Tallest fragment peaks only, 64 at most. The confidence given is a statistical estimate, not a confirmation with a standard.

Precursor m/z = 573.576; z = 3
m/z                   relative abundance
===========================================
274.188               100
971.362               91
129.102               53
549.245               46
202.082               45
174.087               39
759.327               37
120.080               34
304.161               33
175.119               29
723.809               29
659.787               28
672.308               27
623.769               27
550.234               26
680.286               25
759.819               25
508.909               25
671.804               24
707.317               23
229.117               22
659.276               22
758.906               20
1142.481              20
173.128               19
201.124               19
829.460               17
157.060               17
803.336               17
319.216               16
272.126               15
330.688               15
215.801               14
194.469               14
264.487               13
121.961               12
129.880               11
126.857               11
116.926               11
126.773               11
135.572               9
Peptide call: NSAEAFKC[+57.0215]MMC[+57.0215]DVR
ID confidence: 0.99
Elemental formula: C68H111N21O23S4; Cleavages seen: 10 of 13; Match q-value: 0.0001; Species: Homo sapiens; Residues whose order the peaks leave open: N1-S2, C8-M9, C11-D12
Marked peaks:
ion	m/z
y1 +R	175.12
y2 +V	274.19
y4 +C[+57.0215]D	549.25
y5 +M	680.29
y7 +C[+57.0215]M	971.36
y8++ +K	550.23
y9++ +F	623.77
y10++ +A	659.28
y11++ +E	723.81
y12++ +A	759.33
b2 +NS	202.08
a2	174.09
internal-AEA	272.13
immonium F	120.08

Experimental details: The sample originates from Homo sapiens. Experimental condition: strain: HAP1; material: cells; genotype: ADO knockout, transfected with JUNB-FLAG plasmid; health: chronic myelogenous leukemia derived cell line; treatment: non-targeting control siRNA; dose: 25 nM siRNA; medium: IMDM; extract: JUNB-FLAG immunoprecipitation (Flag-Trap), Arg-C digest. These are HCD spectra acquired on Orbitrap Eclipse.